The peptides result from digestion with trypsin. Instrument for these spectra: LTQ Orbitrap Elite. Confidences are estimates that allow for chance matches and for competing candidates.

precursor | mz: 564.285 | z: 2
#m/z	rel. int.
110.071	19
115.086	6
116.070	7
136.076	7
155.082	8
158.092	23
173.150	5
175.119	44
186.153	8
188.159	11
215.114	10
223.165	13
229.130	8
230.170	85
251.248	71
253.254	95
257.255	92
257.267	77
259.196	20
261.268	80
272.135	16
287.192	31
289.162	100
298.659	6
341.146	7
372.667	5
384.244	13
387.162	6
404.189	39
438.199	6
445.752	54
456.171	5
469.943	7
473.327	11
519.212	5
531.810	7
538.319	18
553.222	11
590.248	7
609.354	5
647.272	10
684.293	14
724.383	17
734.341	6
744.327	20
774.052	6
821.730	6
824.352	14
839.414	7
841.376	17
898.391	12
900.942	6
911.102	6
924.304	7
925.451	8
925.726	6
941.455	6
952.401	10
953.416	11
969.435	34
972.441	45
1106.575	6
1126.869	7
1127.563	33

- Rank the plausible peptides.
  (+229.16)-GPPGADDGGR [very strong, 99%]

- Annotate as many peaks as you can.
  y1-NH3 158.092
y1 175.119
y2-NH3 215.114
whole tag 230.170
a1 259.196
y3-NH3 272.135
b1 287.192
y3 289.162
internal PGAD 341.146
y8++ 372.667
b2 384.244
y4-NH3 387.162
y4 404.189
internal PPGAD 438.199
internal PGADD 456.171
y5 519.212
b4 538.319
internal PPGADD 553.222
y6 590.248
b5 609.354
y7 647.272
b6 724.383
y8 744.327
y9-NH3 824.352
b7 839.414
y9 841.376
parent 1127.563

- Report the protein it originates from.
  Translation initiation factor 4B (MGAL_10B052296, A0A8B6EXI2), residues 396 to 405.